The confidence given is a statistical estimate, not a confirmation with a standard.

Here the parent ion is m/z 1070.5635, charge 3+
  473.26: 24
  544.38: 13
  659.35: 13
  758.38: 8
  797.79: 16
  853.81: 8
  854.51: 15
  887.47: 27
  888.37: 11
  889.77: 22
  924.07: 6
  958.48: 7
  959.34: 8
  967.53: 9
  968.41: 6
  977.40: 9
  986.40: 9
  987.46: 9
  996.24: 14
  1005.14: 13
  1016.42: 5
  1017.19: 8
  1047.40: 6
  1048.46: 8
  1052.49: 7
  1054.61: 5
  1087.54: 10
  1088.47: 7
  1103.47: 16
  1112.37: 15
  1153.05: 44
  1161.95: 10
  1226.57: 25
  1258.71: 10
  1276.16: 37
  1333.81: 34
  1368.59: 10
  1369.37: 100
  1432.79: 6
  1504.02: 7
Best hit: (tmt)-N(deam)HEEEVQGLEAQIASSGLTVEVDAPK(tmt)
P(correct): 40%
Lower-ranked matches: (tmt)-NHEEEVQ(deam)GLEAQIASSGLTVEVDAPK(tmt) (confidence 10%); (tmt)-NHEEEVQGLEAQ(deam)IASSGLTVEVDAPK(tmt) (confidence 10%)
The site of the modification is ambiguous.
Observed mass: 3208.669 Da
Peaks accounted for for the first candidate:
y(2): 473.26
y(3) or y(8)++: 544.38
y(4): 659.35
y(5): 758.38
b(12)++: 797.79
b(13)++: 854.51
y(6): 887.47
y(6) isotope: 888.37
b(14)++: 889.77
b(16)++: 977.40
y(7): 986.40
y(19)-H2O++: 1048.46
y(8): 1087.54
y(8) isotope: 1088.47
b(19)-H2O++: 1103.47
b(20)-H2O++: 1153.05
b(20)++: 1161.95
b(21)++ or y(22)-H2O++: 1226.57
b(22)++: 1276.16
b(23)++: 1333.81
b(24)++: 1369.37

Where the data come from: Derived from Mus musculus. Experimental condition: material: liver; strain: Collaborative Cross inbred strains (mixed); mixed: 10 Collaborative Cross mice of both sexes plus pooled reference channel. The peptides result from digestion with trypsin. Instrument: Orbitrap Fusion Lumos, CID. Low-resolution MS/MS; allow 0.5 m/z on fragment masses.